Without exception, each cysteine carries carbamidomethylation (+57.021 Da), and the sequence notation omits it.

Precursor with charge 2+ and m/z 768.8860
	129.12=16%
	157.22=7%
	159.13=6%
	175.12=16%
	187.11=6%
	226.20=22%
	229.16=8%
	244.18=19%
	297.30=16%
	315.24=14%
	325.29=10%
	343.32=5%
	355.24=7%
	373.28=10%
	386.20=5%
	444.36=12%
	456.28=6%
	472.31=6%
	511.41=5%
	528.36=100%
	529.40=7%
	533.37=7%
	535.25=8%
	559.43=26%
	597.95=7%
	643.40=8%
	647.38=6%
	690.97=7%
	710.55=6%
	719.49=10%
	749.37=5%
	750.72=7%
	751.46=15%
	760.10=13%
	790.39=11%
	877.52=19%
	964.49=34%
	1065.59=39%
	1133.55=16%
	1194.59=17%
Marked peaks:
129.12 a2
175.12 y1
226.20 b3-18
244.18 b3
315.24 a4
325.29 b4-18
343.32 b4
444.36 a5
472.31 b5
511.41 y4-17
528.36 y4
529.40 y4 M+1
533.37 y9^2
597.95 y10^2
643.40 y5
647.38 y11^2
690.97 y12^2
710.55 y13-18^2
719.49 y13^2
760.10 precursor-18^2
790.39 y6
877.52 y7
964.49 y8
1065.59 y9
1194.59 y10
Putative peptide: VGSVETSSFDPQKR (prob. 99%)
Formula: C65H105N19O24
Matched intensity: 74%
Observed mass: 1535.757 Da
Residues whose order the peaks leave open: P11-K13

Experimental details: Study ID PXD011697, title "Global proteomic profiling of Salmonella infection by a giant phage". This sample is of Salmonella phage SPN3US origin. Recorded for this sample: material: cells; medium: M9CA medium with glucose. Protease used: trypsin. The mass spectrometer used for acquisition was Orbitrap Fusion Lumos. Expect fragment mass errors of up to 0.5 m/z.